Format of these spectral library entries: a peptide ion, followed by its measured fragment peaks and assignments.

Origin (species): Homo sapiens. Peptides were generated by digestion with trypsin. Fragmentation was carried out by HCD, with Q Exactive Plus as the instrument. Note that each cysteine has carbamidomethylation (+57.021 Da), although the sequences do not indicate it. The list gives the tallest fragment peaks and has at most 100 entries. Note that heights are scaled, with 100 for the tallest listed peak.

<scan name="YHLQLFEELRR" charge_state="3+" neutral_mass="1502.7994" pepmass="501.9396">
<mass_to_charge>120.081 129.066 129.103 130.065 130.087 131.118 136.076 138.066 141.102 147.113 156.113 157.109 158.093 159.092 166.061 171.113 173.092 175.119 178.134 183.150 185.092 185.129 185.165 196.145 197.129 199.181 201.124 204.135 211.144 213.087 213.161 214.155 215.139 222.656 223.156 224.140 225.123 226.119 228.114 230.114 233.165 242.150 246.124 249.123 251.150 253.166 261.160 271.176 273.135 274.113 277.119 284.103 287.177 288.203 301.130 314.195 345.156 355.234 361.197 379.211 414.214 417.195 425.233 427.279 444.304 447.587 478.281 481.775 485.274 490.262 496.267 528.284 536.799 537.294 545.805 556.322 573.351 584.828 602.347 610.330 619.326 670.878 675.345 685.364 693.359 702.393 703.371 788.437 789.433 806.442 832.433 849.459 892.431 902.508 916.497 934.501 945.515 962.543 1029.573 1047.586</mass_to_charge>
<abundance>57.9 2.7 19.2 2.7 5.9 13.0 40.6 4.1 3.4 6.9 3.1 3.5 9.1 3.4 27.0 3.2 5.0 66.3 5.2 4.8 3.8 2.7 8.2 3.5 9.0 3.7 5.4 4.4 3.8 3.1 4.2 8.5 4.6 13.8 24.6 2.9 7.6 2.8 24.5 3.5 5.9 33.0 4.3 3.2 18.2 3.5 4.7 9.1 26.7 3.0 4.4 32.3 7.5 100.0 69.2 2.9 5.6 4.9 5.2 3.1 7.7 2.7 5.8 4.9 4.1 27.3 3.8 11.3 2.9 3.9 2.9 5.8 9.0 17.8 31.2 7.6 3.7 3.3 78.6 2.9 3.6 5.6 3.3 9.2 3.3 3.5 2.9 3.0 4.0 3.5 11.4 4.9 4.3 2.7 2.7 2.7 9.2 4.7 3.0 4.6</abundance>
<ann>"immonium F" "" "" "" "" "" "immonium Y" "" "" "" "" "y(1)-H2O" "y(1)-NH3" "" "" "" "" "y(1)" "" "" "" "" "" "" "" "" "" "" "" "" "" "int(LQ-CO)" "" "y(3)^2" "int(HL-CO)" "" "" "" "" "" "int(LF-CO)" "int(LQ)" "" "int(FE-CO)" "int(HL)" "" "int(LF)" "" "a(2)" "" "int(FE)" "" "y(4)^2" "" "b(2)" "y(2)-NH3" "" "int(LQL)" "" "int(HLQ)" "b(3)" "" "y(6)^2" "y(3)-NH3" "y(3)" "y(10)^3" "" "y(7)^2" "" "" "p-NH3^3" "" "y(8)-H2O^2" "y(8)-NH3^2" "y(8)^2" "y(4)-NH3" "y(4)" "" "y(9)^2" "" "" "y(10)^2" "" "y(5)-NH3" "" "y(5)" "" "" "" "" "y(6)-NH3" "y(6)" "" "" "" "" "y(7)-NH3" "y(7)" "" ""</ann>
</scan>
Probability correct: 99%

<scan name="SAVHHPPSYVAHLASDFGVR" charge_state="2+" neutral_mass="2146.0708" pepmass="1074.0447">
<mass_to_charge>152.082 155.093 175.119 180.077 209.140 214.108 235.119 237.135 247.130 251.114 254.161 258.099 275.125 303.120 314.161 325.198 331.209 336.167 350.182 367.209 374.194 377.193 395.204 433.194 445.208 459.248 473.226 474.260 478.278 486.258 487.242 488.271 504.268 514.253 532.263 544.276 570.279 593.303 615.315 629.316 680.336 751.373 759.889 808.415 864.459 867.940 876.944 936.493 945.472 1001.517 1065.039 1065.537 1138.553 1171.623 1334.694 1421.720 1441.716 1459.731 1518.771 1555.788 1597.815 1598.805 1615.826 1669.815 1752.884</mass_to_charge>
<abundance>1.2 4.7 5.0 1.6 1.5 1.1 4.8 1.7 7.3 2.5 2.7 5.9 13.2 2.3 1.5 1.6 1.1 2.0 7.2 15.2 2.5 2.8 53.8 1.3 1.1 1.8 2.2 1.1 29.9 2.9 6.2 1.9 57.7 5.8 57.2 1.7 1.2 1.1 1.2 3.4 1.7 3.4 3.0 28.8 2.7 5.9 9.3 1.1 2.8 3.2 1.3 2.1 5.1 2.2 1.7 4.2 1.8 1.3 12.2 1.2 5.2 6.4 100.0 3.7 6.6</abundance>
<ann>"" "" "y(1)" "" "int(VH-CO)" "" "int(HP)" "int(VH)" "int(HH-CO)" "" "" "" "int(HH)" "" "" "" "y(3)" "" "" "a(4)" "int(VHH)" "b(4)-H2O" "b(4)" "" "int(PPSY)" "" "" "" "y(4)" "" "" "" "a(5)" "b(5)-H2O" "b(5)" "int(PPSYV)" "" "y(5)" "int(PPSYVA)" "b(6)" "y(6)" "y(7)" "y(14)^2" "y(15)^2" "y(8)" "y(16)-H2O^2" "y(16)^2" "" "y(17)^2" "y(9)" "p-H2O^2" "p-NH3^2" "" "y(11)" "y(12)" "y(13)" "" "" "y(14)" "" "y(15)-H2O" "y(15)-NH3" "y(15)" "b(16)" "y(16)"</ann>
</scan>
Probability correct: 99%